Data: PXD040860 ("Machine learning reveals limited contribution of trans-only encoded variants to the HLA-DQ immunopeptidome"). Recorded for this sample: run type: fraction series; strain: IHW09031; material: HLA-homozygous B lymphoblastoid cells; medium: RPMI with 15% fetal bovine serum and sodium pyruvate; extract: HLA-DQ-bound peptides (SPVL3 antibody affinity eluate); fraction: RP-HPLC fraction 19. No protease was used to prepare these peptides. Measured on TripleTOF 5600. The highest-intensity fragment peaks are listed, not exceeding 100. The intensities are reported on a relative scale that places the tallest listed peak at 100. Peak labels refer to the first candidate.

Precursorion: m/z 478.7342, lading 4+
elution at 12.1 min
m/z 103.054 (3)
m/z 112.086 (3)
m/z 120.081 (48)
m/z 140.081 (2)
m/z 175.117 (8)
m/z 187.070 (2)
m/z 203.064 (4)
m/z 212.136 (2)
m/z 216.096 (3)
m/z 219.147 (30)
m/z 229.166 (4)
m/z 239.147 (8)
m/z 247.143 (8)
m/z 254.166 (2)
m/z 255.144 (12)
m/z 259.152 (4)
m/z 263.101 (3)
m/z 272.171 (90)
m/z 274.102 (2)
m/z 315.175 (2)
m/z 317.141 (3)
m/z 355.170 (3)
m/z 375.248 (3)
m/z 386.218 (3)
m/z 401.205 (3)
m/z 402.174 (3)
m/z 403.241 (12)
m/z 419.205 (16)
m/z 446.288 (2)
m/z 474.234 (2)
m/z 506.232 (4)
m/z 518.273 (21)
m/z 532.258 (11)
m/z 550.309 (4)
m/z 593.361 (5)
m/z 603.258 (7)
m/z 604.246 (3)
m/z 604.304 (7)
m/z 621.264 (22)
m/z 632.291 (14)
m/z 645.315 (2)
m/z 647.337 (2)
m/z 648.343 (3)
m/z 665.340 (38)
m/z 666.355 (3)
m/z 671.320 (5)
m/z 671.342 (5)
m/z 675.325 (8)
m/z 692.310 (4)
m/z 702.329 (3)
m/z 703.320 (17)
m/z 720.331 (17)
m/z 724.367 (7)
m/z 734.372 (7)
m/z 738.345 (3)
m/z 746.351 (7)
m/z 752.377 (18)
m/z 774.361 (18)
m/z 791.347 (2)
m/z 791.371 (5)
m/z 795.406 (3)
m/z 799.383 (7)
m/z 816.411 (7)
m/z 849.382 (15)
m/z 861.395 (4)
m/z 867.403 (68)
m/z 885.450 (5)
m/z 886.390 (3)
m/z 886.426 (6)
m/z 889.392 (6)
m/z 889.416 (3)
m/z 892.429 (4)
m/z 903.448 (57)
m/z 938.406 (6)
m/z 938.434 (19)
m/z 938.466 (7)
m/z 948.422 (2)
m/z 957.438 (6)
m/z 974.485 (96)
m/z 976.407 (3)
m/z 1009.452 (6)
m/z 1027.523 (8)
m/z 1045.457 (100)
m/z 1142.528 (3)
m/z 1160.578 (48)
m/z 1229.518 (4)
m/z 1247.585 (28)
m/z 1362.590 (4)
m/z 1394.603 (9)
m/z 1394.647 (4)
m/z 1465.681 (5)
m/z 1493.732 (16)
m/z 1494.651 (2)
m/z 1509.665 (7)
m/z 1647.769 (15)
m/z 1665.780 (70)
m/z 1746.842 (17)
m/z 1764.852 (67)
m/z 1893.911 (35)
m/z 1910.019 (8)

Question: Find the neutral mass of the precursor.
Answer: (m/z − 1.00728) × 4 = 1910.908 Da.

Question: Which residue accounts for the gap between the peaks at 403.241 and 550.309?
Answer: Observed 147.068, residue mass 147.068, matched to phenylalanine (F).

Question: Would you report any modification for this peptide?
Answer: None.

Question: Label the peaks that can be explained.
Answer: 112.086 (imm R-NH3), 120.081 (imm F), 175.117 (y1+), 187.070 (int. DA), 203.064 (int. DS), 216.096 (int. SQ), 219.147 (a2+), 247.143 (b2+), 255.144 (y2-NH3+), 263.101 (int. FD), 272.171 (y2+), 274.102 (int. SDA), 375.248 (a3+), 386.218 (b3-NH3+), 401.205 (y3+), 403.241 (b3+), 419.205 (int. RFD), 474.234 (precursor-H2O++++), 506.232 (int. RFDS), 518.273 (int. VRFD), 532.258 (y4+), 550.309 (b4+), 647.337 (b5-H2O+), 665.340 (b5+), 666.355 (b5+ iso1), 671.320 (y5-NH3+), 724.367 (a6+), 734.372 (b6-H2O+), 746.351 (y13-H2O++), 752.377 (b6+), 799.383 (y6-NH3+), 816.411 (y6+), 849.382 (b7-H2O+), 867.403 (b7+), 885.450 (y7-H2O+), 886.426 (y7-NH3+), 903.448 (y7+), 938.434 (b8+), 957.438 (y8-NH3+), 974.485 (y8+), 1009.452 (b9+), 1027.523 (y9-H2O+), 1142.528 (y10-H2O+), 1160.578 (y10+), 1247.585 (y11+), 1362.590 (y12+), 1493.732 (b13-H2O+), 1494.651 (b13-NH3+), 1509.665 (y13+), 1647.769 (y14-H2O+), 1665.780 (y14+), 1746.842 (y15-H2O+), 1764.852 (y15+)

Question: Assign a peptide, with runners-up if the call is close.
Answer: FVRFDSDAASQRMEPR
Posterior probability: 0.99

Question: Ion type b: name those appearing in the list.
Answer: b2, b3, b4, b5, b6, b7, b8 and b9.

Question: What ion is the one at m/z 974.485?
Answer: The ion y8+ gives the peak at m/z 974.485; it corresponds to the last 8 residues (ASQRMEPR), charge 1+.